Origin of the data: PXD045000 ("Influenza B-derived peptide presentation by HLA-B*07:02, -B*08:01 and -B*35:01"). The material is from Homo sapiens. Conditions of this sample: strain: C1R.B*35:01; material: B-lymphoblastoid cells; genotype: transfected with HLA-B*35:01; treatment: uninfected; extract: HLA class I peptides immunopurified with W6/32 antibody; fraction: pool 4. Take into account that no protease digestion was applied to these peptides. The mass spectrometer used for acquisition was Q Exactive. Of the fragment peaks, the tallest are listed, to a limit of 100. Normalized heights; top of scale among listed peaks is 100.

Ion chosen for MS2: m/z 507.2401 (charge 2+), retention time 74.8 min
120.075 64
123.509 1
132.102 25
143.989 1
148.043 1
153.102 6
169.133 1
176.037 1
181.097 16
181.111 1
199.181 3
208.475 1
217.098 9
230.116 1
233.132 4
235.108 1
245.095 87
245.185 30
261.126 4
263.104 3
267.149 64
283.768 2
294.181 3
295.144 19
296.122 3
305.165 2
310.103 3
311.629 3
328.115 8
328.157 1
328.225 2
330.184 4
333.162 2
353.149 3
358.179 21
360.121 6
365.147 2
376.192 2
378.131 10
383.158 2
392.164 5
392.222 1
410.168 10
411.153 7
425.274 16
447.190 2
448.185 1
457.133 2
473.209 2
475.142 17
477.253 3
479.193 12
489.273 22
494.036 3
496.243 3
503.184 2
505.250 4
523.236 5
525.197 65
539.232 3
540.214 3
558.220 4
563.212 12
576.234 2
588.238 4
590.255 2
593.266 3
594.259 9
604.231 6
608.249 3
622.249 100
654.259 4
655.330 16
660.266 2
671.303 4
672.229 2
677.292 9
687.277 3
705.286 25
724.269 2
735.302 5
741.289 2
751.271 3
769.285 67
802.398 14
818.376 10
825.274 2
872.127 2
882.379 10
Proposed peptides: {"FFDDPM(ox)LL": "confident, 99%"}
Precursor error: +8.0 ppm
Explained intensity: 69%
Cleavages seen: 6 of 7
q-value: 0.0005
Protein match: 116 kDa U5 small nuclear ribonucleoprotein component (EFTUD2, Q15029)
Residues: 952-959
Residues whose order the peaks leave open: none
Peak identities: 132.102 -> y1; 245.185 -> y2; 392.222 -> y3; 489.273 -> y4; 295.144 -> b2; 410.168 -> b3; 525.197 -> b4; 622.249 -> b5; 769.285 -> b6; 328.225 -> y3-CH4SO; 425.274 -> y4-CH4SO; 655.330 -> y6-CH4SO; 802.398 -> y7-CH4SO; 392.164 -> b3-H2O; 705.286 -> b6-CH4SO; 751.271 -> b6-H2O; 818.376 -> b7-CH4SO; 267.149 -> a2; 594.259 -> a5; 741.289 -> a6; 233.132 -> int. M(ox)L-CO; 235.108 -> int. FD-CO; 245.095 -> int. PM(ox); 261.126 -> int. M(ox)L; 263.104 -> int. FD; 328.115 -> int. DDP; 358.179 -> int. PM(ox)L; 360.121 -> int. DPM(ox); 378.131 -> int. FDD; 473.209 -> int. DPM(ox)L